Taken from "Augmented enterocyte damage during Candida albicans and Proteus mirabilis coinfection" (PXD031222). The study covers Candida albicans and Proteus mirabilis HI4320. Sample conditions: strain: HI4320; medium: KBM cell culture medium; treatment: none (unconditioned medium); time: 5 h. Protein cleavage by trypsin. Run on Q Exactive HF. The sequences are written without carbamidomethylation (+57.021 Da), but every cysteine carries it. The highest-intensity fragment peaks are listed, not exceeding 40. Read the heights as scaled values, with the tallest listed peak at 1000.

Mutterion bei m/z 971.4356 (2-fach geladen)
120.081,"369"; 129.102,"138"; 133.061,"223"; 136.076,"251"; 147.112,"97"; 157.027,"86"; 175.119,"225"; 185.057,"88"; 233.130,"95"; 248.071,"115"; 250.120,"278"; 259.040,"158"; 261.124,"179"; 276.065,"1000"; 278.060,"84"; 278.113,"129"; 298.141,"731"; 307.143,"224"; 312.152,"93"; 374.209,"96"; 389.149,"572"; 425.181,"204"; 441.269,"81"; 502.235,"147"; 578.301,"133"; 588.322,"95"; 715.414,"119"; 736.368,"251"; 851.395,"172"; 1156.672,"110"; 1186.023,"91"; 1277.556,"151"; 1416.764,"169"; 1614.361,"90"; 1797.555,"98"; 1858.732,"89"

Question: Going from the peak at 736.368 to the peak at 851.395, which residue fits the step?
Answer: They sit 115.027 apart, and that matches aspartate (D) (residue mass 115.027).

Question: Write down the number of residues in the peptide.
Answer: 17 residues.

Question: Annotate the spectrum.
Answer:
b2 276.065
b3 389.149
y7 736.368
y2 307.143
y8 851.395
b4 502.235
y1-H2O 129.102
y5 578.301
a2 248.071
y1 147.112
ILVD internal 441.269

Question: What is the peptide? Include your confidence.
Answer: DCILVDDM(+15.99)IDTGGTLCK (very high)